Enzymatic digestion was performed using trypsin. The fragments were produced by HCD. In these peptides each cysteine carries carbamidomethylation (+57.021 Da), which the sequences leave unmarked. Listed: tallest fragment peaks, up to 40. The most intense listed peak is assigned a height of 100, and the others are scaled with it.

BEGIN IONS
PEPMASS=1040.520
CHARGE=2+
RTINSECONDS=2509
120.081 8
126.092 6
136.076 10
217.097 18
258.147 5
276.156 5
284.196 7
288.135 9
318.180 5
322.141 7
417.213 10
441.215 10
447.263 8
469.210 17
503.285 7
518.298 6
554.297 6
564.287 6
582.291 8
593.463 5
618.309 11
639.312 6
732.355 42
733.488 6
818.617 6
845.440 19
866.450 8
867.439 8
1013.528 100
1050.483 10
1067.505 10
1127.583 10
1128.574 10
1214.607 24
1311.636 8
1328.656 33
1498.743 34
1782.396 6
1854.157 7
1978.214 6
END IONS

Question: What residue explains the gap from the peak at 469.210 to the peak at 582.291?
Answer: Delta = 113.081; match: leucine or isoleucine (L/I) (residue mass 113.084).

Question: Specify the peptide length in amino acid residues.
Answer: It contains 18 residues.

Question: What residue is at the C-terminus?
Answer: Lysine, K.

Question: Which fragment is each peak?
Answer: 276.156 (y2), 503.285 (y4), 618.309 (y5), 732.355 (y6), 845.440 (y7), 1013.528 (y9), 1127.583 (y10), 564.287 (y10^2), 1214.607 (y11), 1328.656 (y12), 1498.743 (y13), 469.210 (b4), 582.291 (b5), 866.450 (b7), 1067.505 (b9), 258.147 (y2-H2O), 1311.636 (y12-NH3), 217.097 (b2-H2O), 288.135 (b3-H2O), 1050.483 (b9-NH3), 441.215 (a4), 554.297 (a5), 284.196 (int(IK[+42.0106])), 322.141 (int(SAY)), 447.263 (int(YIK[+42.0106])), 518.298 (int(AYIK[+42.0106])), 120.081 (F immonium), 126.092 (K(ac)-NH3 immonium), 136.076 (Y immonium)

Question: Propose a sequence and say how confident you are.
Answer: FSAYIK[+42.0106]NSNPALNDNLEK
Estimated confidence: confident, 99%